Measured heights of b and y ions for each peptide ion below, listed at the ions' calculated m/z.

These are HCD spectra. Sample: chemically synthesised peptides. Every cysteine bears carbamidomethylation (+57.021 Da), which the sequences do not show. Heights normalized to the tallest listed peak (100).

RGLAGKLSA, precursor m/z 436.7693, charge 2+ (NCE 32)
177.087	55	y2
290.171	4	y3
292.187	5	b6++
327.214	5	b3
348.729	48	b7++
392.245	25	b8++
398.251	13	b4
455.272	48	b5
583.367	100	b6
696.452	27	b7

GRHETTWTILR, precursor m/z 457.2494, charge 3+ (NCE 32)
175.119	38	y1
176.098	4	b3++
214.130	13	b2
240.619	11	b4++
288.203	31	y2
291.143	23	b5++
341.667	4	b6++
351.189	22	b3
401.287	36	y3
480.231	18	b4
502.335	100	y4
578.809	19	y9++
581.279	12	b5
682.327	20	b6
688.414	44	y5
789.462	16	y6

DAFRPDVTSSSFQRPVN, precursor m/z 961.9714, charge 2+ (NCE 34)
133.061	17	y1
187.071	17	b2
329.182	33	y3
490.241	67	b4
587.294	17	b5
702.321	100	b6
797.884	58	b14++
801.389	8	b7
847.442	17	y7
895.945	75	b16++
904.458	92	y16++
934.474	8	y8
1021.506	8	y9
1122.554	8	y10
1221.622	25	y11
1433.702	17	y13